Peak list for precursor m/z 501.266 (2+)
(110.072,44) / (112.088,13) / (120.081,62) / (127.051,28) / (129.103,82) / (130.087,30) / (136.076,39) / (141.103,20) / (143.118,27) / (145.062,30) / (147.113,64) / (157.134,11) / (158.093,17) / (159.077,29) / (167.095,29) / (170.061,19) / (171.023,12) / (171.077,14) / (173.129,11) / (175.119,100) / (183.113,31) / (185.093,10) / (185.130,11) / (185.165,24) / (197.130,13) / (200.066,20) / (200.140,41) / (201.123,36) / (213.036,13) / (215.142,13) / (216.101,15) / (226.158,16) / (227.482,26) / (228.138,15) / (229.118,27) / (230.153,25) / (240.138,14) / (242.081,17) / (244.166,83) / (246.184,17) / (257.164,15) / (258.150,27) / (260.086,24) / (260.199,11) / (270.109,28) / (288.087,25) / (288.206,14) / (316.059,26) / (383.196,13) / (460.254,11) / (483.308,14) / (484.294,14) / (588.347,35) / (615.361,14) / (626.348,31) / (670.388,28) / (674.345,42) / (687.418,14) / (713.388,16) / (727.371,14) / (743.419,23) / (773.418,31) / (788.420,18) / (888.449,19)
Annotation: y1-H2O at 129.103; y1-NH3 at 130.087; y1 at 147.113; a2 at 201.123; b2 at 229.118; y2 at 246.184; y6 at 674.345; y7 at 773.418; y8 at 888.449
Suggested sequence: LDVGNAE[+57.0215]VK, leaning, 70%

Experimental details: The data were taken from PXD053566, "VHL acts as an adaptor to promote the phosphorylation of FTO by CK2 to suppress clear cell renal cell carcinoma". Sample: Homo sapiens. Peptides separated by nano-LC and analysed on a Q Exactive HF-X with nanospray ESI; full scan m/z 350-1500 at 60000 resolution, top-40 HCD MS/MS at 15000 resolution, NCE 27%. The proteins underwent trypsin digestion. Fragmentation: HCD.